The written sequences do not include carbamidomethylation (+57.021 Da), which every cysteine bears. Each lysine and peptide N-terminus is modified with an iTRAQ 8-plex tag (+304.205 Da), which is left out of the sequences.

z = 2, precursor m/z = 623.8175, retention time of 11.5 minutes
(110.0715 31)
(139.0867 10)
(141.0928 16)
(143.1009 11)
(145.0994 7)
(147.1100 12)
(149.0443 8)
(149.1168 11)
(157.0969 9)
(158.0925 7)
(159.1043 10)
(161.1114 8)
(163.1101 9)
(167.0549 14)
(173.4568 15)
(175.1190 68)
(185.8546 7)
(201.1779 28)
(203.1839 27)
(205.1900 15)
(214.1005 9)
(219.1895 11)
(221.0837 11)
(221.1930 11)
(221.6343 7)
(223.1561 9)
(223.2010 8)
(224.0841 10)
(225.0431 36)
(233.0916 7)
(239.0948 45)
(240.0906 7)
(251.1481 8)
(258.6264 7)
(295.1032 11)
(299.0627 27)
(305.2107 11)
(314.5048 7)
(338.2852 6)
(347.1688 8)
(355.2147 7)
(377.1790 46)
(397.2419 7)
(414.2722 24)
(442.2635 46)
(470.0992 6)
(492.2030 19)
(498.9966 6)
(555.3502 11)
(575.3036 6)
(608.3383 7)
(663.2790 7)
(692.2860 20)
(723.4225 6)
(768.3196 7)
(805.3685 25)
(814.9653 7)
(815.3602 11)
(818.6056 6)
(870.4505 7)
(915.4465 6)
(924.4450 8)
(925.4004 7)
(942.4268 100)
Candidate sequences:
  HIAEDSDR: probable, 90%
Modifications: only the fixed ones; Calculated mass: 1245.6256 Da; Precursor mass error: -4.2 ppm; Share of listed intensity explained: 32%
Matched peaks: 175.1190 = y1 | 377.1790 = y3 | 492.2030 = y4 | 692.2860 = y6 | 805.3685 = y7 | 442.2635 = b1 | 555.3502 = b2 | 870.4505 = b5 | 158.0925 = y1-NH3 | 414.2722 = a1 | 110.0715 = immonium H | 305.2107 = cleaved tag

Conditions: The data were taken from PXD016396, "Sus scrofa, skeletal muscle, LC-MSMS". The biological source of the sample is Sus scrofa domesticus. Cleavage enzyme: trypsin. Fragmentation by HCD; spectra measured on Orbitrap Fusion.